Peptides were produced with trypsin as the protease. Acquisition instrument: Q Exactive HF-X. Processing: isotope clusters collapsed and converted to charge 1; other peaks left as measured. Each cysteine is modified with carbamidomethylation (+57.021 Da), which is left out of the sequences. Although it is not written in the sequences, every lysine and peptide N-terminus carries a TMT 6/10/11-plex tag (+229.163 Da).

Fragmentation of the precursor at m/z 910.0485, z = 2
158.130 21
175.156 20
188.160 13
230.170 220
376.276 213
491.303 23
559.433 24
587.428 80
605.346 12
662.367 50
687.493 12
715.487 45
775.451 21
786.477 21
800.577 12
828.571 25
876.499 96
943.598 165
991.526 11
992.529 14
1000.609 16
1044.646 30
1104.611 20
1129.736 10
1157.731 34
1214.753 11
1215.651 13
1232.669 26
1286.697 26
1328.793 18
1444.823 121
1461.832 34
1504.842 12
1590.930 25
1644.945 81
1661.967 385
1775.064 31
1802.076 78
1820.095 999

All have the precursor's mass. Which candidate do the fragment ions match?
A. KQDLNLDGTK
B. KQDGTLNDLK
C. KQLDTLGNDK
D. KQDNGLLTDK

C; KQLDTLGNDK. Matches (b and y ions) = 7 for A, 5 for B, 17 for C and 7 for D.

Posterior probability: 99%
Fragment ions:
m/z 230.170: tag ion
m/z 376.276: y1
m/z 491.303: y2
m/z 559.433: a1
m/z 587.428: b1
m/z 605.346: y3
m/z 662.367: y4
m/z 687.493: a2
m/z 715.487: b2
m/z 775.451: y5
m/z 800.577: a3
m/z 828.571: b3
m/z 876.499: y6
m/z 943.598: b4
m/z 991.526: y7
m/z 992.529: y7 iso1
m/z 1044.646: b5
m/z 1104.611: y8
m/z 1129.736: a6
m/z 1157.731: b6
m/z 1214.753: b7
m/z 1215.651: y9-NH3
m/z 1232.669: y9
m/z 1328.793: b8